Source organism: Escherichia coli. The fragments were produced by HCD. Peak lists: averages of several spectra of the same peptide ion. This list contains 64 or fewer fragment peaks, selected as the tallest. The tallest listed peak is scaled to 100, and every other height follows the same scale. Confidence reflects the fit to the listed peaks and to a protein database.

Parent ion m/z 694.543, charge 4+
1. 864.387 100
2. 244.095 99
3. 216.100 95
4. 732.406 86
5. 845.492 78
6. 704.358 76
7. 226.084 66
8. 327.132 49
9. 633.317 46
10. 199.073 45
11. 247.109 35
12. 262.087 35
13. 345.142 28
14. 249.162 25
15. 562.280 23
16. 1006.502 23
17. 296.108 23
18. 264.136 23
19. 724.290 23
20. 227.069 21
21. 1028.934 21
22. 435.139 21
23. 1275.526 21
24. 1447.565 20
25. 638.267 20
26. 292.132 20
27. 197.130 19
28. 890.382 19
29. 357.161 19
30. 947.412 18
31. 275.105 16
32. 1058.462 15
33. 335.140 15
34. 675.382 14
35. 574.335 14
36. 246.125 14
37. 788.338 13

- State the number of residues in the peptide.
  The peptide is 24 residues long.

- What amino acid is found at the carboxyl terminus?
  Arginine [R].

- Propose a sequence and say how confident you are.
  NETLTC[Carbamidomethyl]YNGFKGDGC[Carbamidomethyl]GHC[Carbamidomethyl]AAC[Carbamidomethyl]NLR (secure)

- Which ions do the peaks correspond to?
  216.10 (a2); 226.08 (b2-H2O); 227.07 (b2-NH3); 244.10 (b2); 262.09 (internal-TC[Carbamidomethyl]); 327.13 (b3-H2O); 335.14 (internal-YNG); 345.14 (b3); 562.28 (y4); 633.32 (y5); 638.27 (y11++); 704.36 (y6); 724.29 (y13++); 788.34 (y14++); 864.39 (y7); 890.38 (y16++); 947.41 (y17++); 1028.93 (y18++); 1058.46 (y9); 1275.53 (y11); 1447.57 (y13)